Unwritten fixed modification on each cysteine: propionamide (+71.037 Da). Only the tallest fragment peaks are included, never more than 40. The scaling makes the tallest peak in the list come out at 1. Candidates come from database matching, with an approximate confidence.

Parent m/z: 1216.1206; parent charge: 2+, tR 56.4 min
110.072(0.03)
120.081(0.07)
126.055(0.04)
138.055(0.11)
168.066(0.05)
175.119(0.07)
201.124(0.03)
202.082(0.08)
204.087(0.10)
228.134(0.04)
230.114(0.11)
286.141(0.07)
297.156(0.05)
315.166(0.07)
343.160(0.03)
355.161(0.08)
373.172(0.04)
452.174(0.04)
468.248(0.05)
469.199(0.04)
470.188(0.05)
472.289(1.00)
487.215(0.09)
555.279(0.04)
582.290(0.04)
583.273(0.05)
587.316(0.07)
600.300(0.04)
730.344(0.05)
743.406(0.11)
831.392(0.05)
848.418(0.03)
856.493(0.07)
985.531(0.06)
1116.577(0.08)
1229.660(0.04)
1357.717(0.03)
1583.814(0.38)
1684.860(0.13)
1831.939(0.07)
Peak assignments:
* 175.119 = y1+
* 472.289 = y4+
* 587.316 = y5+
* 743.406 = y7+
* 856.493 = y8+
* 985.531 = y9+
* 1116.577 = y10+
* 1229.660 = y11+
* 1357.717 = y12+
* 1583.814 = y14+
* 1684.860 = y15+
* 1831.939 = y16+
* 202.082 = b2+
* 315.166 = b3+
* 487.215 = b5+
* 600.300 = b6+
* 848.418 = b8+
* 297.156 = b3-H2O+
* 355.161 = b4-NH3+
* 470.188 = b5-NH3+
* 582.290 = b6-H2O+
* 583.273 = b6-NH3+
* 730.344 = b7-NH3+
* 831.392 = b8-NH3+
* 201.124 = SL internal
* 286.141 = LGD internal
* 373.172 = SLGD internal
* 468.248 = PEQL internal
* 120.081 = immonium F
Sequence: NSLGDLFTPEQLMELGVDPSLR
Chance of being right: 99%
Other candidates: -
Formula: C106H171N27O36S
Theoretical neutral mass: 2430.2101 Da
Precursor mass error: +6.8 ppm
Explained intensity: 83%
Backbone bonds with an ion: 15 of 21
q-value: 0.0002

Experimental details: The peptides come from proteins digested with trypsin. Source instrument: Q Exactive.